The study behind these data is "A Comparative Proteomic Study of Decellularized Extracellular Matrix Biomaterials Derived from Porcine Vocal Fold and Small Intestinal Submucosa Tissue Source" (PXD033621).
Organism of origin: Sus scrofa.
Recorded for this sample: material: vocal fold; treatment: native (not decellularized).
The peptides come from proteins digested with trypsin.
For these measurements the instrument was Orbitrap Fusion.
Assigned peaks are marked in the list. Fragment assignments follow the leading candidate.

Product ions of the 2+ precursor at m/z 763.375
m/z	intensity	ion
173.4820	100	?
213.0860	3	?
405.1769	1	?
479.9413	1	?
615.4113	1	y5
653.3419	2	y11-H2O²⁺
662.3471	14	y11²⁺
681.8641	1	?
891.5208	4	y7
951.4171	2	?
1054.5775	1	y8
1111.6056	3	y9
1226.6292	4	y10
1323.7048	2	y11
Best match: SDPDGYEFLEILK
Assignment confidence: firm
Modified residues: none
Calculated monoisotopic mass: 1524.7348 Da
Bond coverage: 6 of 12
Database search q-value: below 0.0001